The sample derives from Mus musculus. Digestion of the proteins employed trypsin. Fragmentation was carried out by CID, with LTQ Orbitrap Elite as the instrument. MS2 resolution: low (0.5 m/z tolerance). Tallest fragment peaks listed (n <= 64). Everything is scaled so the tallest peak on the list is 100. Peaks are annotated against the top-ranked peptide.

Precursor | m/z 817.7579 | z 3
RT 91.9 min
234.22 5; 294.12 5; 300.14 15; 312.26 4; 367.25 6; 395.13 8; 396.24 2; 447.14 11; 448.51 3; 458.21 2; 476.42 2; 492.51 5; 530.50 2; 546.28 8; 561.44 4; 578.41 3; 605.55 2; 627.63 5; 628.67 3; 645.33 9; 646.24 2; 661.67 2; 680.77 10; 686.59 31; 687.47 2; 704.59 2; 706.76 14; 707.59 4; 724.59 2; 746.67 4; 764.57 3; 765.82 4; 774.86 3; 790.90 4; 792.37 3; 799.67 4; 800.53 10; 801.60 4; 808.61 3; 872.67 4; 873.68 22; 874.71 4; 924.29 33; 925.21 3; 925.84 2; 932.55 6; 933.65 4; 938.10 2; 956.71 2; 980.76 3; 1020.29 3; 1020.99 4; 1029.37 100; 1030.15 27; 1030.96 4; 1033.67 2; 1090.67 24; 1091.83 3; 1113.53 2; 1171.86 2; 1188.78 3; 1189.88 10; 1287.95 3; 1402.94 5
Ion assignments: 1029.37 y18^2+, 924.29 y16^2+, 686.59 y18^3+, 873.68 y15^2+, 706.76 y12^2+ or b7, 680.77 y18-H2O^3+ or y18-NH3^3+, 395.13 b4, 932.55 y8-H2O, 492.51 b5, 872.67 b16^2+, 764.57 y13^2+, 980.76 y17^2+, 578.41 y5-NH3, 808.61 b15^2+, 605.55 b6, 458.21 y4, 1113.53 y9, 396.24 b4 isotope
Candidate peptides:
1. (-17.03)-QGLLPLTFADPSDYNKIHPVDK - 90%
Mods: cyclisation to pyroglutamate on the N-terminus
Formula: C113H171N27O34
Calculated monoisotopic mass: 2450.2482 Da
Matched intensity: 51%
Protein match: Aconitate hydratase, mitochondrial (Aco2, Q99KI0)
Measured neutral mass: 2450.252 Da
Residues whose order the peaks leave open: Q1-L4, F8-A9, D10-D13, Y14-N15, I17-H18, P19-K22